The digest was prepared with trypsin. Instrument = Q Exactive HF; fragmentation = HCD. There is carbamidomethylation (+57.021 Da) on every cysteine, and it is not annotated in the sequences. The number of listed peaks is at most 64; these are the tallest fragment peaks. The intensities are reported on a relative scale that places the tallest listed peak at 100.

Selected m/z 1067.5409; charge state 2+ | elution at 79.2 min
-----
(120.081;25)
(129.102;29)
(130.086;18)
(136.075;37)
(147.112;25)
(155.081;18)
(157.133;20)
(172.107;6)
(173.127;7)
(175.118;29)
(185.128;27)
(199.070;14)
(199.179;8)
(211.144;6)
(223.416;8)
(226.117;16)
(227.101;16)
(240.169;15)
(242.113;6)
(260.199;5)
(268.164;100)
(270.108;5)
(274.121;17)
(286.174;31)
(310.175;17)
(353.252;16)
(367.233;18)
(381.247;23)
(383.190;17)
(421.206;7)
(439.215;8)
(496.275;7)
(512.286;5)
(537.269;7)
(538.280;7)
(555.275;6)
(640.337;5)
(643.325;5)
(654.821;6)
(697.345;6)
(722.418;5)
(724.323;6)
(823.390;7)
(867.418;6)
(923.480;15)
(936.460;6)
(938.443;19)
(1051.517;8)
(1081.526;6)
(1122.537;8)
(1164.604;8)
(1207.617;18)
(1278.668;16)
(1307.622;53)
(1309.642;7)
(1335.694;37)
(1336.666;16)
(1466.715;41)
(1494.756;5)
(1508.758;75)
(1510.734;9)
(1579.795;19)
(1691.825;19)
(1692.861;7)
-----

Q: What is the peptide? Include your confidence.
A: DTAPGLIMGAGNLGSQLVEYK (high)

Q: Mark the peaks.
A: {"129.102": "y1-H2O", "130.086": "y1-NH3", "136.075": "imm(Y)", "147.112": "y1", "199.070": "b2-H2O", "226.117": "internal APG", "268.164": "internal PGL", "270.108": "b3-H2O", "310.175": "y2", "381.247": "internal PGLI", "421.206": "y3-H2O", "439.215": "y3", "512.286": "internal PGLIM", "537.269": "b6-H2O", "538.280": "y4", "555.275": "b6", "923.480": "y8", "1207.617": "y11", "1278.668": "y12", "1335.694": "y13", "1466.715": "y14", "1579.795": "y15"}

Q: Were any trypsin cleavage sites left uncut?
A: The peptide contains none.

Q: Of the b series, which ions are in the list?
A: b6.

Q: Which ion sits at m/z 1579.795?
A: The peak at m/z 1579.795 is the ion y15, which here means the last 15 residues (IMGAGNLGSQLVEYK), charge 1+.